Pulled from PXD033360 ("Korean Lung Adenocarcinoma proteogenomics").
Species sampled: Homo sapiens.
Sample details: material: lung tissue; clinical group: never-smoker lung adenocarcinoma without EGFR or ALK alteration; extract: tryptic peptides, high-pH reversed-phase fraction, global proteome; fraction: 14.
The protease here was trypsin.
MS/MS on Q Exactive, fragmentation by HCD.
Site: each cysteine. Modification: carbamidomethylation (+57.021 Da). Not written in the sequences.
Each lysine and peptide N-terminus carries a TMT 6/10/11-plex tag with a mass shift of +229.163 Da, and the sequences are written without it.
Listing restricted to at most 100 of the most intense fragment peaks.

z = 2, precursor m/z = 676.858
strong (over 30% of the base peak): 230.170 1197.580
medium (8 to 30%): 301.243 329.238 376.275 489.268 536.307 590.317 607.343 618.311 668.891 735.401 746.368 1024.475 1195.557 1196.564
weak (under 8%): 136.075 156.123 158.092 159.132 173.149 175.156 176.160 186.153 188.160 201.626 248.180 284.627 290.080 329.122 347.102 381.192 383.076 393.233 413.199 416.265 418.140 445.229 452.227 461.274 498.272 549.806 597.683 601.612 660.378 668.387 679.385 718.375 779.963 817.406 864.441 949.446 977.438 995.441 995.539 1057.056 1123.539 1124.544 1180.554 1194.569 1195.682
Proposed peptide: VCEGAACK
Est. probability: 99%
PTMs: only the fixed ones
Molecular formula: C50[13C]8H99N13[15N]2O17S2
Theoretical neutral mass: 1351.6994 Da
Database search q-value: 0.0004
Source protein: Complement C5 (C5, P01031)
Location: 1519-1526
Organism: Homo sapiens
Order not fixed by the main ion series: G4-A5
Matched peaks:
* 376.28 = y1
* 536.31 = y2
* 607.34 = y3
* 735.40 = y5
* 864.44 = y6
* 1024.48 = y7
* 329.24 = b1
* 489.27 = b2
* 618.31 = b3
* 746.37 = b5
* 817.41 = b6
* 977.44 = b7
* 718.38 = y5-NH3
* 301.24 = a1
* 461.27 = a2
* 590.32 = a3
* 949.45 = a7
* 290.08 = internal CE
* 347.10 = internal CEG
* 418.14 = internal CEGA
* 230.17 = intact tag